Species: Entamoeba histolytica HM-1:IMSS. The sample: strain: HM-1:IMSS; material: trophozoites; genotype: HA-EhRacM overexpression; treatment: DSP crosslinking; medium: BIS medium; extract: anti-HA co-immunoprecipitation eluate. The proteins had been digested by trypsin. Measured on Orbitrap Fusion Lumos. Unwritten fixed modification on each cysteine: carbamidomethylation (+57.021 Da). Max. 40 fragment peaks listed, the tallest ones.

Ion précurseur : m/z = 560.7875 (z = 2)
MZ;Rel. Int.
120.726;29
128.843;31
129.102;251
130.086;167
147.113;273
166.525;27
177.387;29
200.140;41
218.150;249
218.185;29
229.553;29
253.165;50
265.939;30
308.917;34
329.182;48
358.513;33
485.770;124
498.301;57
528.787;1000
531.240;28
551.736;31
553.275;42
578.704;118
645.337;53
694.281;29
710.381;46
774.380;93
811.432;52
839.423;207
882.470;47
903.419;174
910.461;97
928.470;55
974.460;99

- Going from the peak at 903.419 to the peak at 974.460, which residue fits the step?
  Spacing 71.041 -> alanine (A), residue mass 71.037.

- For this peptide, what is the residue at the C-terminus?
  K = lysine.

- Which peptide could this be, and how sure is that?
  LRVEM(ox)EEAK [0.99]

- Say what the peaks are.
  y(1)-H2O 129.102
y(1)-NH3 130.086
y(1) 147.113
y(2)-H2O 200.140
y(2) 218.150
b(2)-NH3 253.165
y(3)-H2O 329.182
b(4) 498.301
p-CH4SO(2+) 528.787
b(5) 645.337
b(6)-CH4SO 710.381
b(6) 774.380
b(7)-CH4SO 839.423
b(7) 903.419
b(8)-CH4SO 910.461
b(8) 974.460

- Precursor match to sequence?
  Theoretical m/z = 560.7870, thus error = +0.9 ppm.

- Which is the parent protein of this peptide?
  Uncharacterized protein (EHI_083620, C4M946), residues 231 to 239.